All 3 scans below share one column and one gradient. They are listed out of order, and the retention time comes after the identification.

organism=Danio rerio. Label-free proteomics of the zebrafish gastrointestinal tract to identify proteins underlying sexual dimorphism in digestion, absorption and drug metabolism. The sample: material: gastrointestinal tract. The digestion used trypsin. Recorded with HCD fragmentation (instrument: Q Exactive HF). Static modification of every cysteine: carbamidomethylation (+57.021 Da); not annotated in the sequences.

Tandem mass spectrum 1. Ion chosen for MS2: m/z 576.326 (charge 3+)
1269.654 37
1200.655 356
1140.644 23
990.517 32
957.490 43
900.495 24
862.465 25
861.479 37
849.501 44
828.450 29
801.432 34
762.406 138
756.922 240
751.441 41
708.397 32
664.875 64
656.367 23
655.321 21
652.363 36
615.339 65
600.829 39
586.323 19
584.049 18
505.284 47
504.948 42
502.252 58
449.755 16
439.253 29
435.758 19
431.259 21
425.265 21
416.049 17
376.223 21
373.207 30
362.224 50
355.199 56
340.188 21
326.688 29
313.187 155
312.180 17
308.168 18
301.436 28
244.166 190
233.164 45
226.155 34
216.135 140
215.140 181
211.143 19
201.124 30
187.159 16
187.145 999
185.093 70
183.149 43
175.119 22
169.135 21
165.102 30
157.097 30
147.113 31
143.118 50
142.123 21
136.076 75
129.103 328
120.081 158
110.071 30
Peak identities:
  147.113 y1 +K
  244.166 y2 +P
  373.207 y3 +E
  502.252 y4 +E
  615.339 y5 +I
  308.168 y5²⁺
  762.406 y6 +F
  861.479 y7 +V
  990.517 y8 +E
  1200.655 y10 +PI
  600.829 y10²⁺
  664.875 y11²⁺ +K
  708.397 y12²⁺ +S
  756.922 y13²⁺ +P
  504.948 y13³⁺
  215.140 b2 +TL
  129.103 y1-H2O
  226.155 y2-H2O
  355.199 y3-H2O
  656.367 y11-NH3²⁺
  187.145 a2
  157.097 int(PS-CO)
  183.149 int(LP-CO)
  185.093 int(PS)
  211.143 int(LP)
  216.135 int(SK)
  313.187 int(PSK)
  340.188 int(PIE)
  439.253 int(PIEV)
  586.323 int(PIEVF)
  120.081 Imm-F
  505.284 y13³⁺ M+1
Possible identities:
  TLPSKPIEVFIEEPK (confidence 0.99)
RT (min): 67.5

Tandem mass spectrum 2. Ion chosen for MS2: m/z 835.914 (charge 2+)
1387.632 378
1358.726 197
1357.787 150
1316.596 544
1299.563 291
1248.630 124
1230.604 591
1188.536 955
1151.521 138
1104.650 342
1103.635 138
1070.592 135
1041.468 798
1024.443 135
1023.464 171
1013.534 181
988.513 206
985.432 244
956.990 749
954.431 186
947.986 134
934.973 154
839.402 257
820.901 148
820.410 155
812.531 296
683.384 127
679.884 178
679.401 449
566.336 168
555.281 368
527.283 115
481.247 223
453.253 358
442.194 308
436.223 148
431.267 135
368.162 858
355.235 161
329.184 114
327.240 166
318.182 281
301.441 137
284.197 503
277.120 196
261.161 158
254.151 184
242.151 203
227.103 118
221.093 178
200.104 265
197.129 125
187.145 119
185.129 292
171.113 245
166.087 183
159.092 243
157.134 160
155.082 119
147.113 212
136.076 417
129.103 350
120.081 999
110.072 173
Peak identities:
  166.087 y1 +F
  839.402 y6
  954.431 y7 +D
  1041.468 y8 +S
  1188.536 y9 +F
  1316.596 y10 +Q
  1387.632 y11 +A
  171.113 b2 +LG
  284.197 b3 +L
  355.235 b4 +A
  1248.630 b11
  277.120 y2-H2O
  1023.464 y8-H2O
  1024.443 y8-NH3
  1299.563 y10-NH3
  327.240 a4
  157.134 int(LA-CO)
  185.129 int(LA)
  200.104 int(AQ)
  242.151 int(GLA)
  120.081 Imm-F
  136.076 Imm-Y
Possible identities:
  LGLAQFSDRPYQEF (confidence 0.99)
RT (min): 71.1

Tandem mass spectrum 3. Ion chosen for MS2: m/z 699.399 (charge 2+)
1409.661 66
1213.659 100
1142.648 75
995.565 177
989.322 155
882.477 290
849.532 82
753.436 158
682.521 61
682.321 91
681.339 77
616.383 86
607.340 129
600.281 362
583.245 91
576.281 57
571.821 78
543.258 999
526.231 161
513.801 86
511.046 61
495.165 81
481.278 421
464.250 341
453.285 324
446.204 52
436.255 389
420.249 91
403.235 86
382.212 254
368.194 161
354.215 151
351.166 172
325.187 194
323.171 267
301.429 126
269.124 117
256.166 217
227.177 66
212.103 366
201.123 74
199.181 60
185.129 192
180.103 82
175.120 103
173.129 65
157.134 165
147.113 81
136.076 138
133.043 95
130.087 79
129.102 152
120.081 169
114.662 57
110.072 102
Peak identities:
  175.120 y1 +R
  616.383 y5
  753.436 y6 +H
  882.477 y7 +E
  995.565 y8 +I
  1142.648 y9 +F
  571.821 y9²⁺
  1213.659 y10 +A
  607.340 y10²⁺
  185.129 b2 +AI
  256.166 b3 +A
  403.235 b4 +F
  157.134 a2
  110.072 Imm-H
  120.081 Imm-F
Possible identities:
  AIAFIEHTVLQR (confidence 0.99)
RT (min): 57.9